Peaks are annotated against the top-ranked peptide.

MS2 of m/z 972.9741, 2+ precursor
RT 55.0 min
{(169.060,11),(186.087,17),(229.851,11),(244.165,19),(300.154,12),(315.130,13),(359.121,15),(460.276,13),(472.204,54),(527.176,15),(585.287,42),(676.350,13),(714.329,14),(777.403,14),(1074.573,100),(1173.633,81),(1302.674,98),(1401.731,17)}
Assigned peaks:
460.276 → y4
676.350 → y6 +SE
777.403 → y7 +T
1074.573 → y10 +TPV
1173.633 → y11 +V
1302.674 → y12 +E
1401.731 → y13 +V
186.087 → b2 +GQ
315.130 → b3 +E
169.060 → b2-NH3
527.176 → b5-NH3
359.121 → int. END
Suggested sequence: GQENDVEVTPVTSEEALK 0.99
Modified residues: none | Precursor error: +0.7 ppm | Protein: SAP domain-containing protein (LOC101245055, A0A3Q7G7U1) | Residues: 286-303 | Species: Solanum lycopersicum | Stretches of unproven order: G1-Q2, N4-D5, T9-V11, S13-E14, E15-K18

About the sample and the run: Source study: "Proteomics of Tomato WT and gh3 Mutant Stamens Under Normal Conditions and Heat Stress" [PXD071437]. Origin (species): Solanum lycopersicum. Experimental condition: strain: Micro-Tom; material: stamens from 10 mm floral buds. The protein sample was treated with trypsin for digestion. Instrument | Q Exactive.